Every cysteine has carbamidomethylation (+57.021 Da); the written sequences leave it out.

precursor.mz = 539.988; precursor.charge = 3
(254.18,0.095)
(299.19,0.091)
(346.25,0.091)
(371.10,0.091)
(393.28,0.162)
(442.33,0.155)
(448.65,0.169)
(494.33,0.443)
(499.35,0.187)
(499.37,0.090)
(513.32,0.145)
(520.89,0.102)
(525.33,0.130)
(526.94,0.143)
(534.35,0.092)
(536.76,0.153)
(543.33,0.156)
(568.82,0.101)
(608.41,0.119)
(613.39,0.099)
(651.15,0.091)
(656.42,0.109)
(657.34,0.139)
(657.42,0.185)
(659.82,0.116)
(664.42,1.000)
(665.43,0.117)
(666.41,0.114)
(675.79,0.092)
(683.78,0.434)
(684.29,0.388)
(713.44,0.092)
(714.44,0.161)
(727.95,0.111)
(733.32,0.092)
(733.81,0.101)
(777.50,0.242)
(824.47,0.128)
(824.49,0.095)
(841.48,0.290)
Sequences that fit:
1. DLKSVLGQLGITKVF - 99%
PTMs: none | Chemical formula: C75H128N18O21 | Theoretical neutral mass: 1616.9501 Da | Share of listed intensity explained: 42% | Cleavages seen: 7 of 14 | From protein: Alpha-1-antitrypsin (SERPINA1, P01009) | Protein positions: 322-336 | Organism: Homo sapiens | Neutral mass: 1616.942 Da | Order not fixed by the main ion series: D1-V5, G10-I11, K13-F15
Annotation: y3 +KVF = 393.28, y4 +T = 494.33, y6 +GI = 664.42, y7 +L = 777.50, b5 = 543.33, b6 +L = 656.42, b7 +G = 713.44, b8 +Q = 841.48, b12^2+ = 613.39, b5-H2O = 525.33, p-H2O^3+ = 534.35, y6 iso1 = 665.43

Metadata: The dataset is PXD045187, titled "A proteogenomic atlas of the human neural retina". organism=Homo sapiens. Sample conditions: material: neural retina; clinical group: healthy (no visual impairment). Proteins were subjected to digestion with chymotrypsin. Spectra from timsTOF Pro 2. Low-resolution MS/MS; allow 0.5 m/z on fragment masses.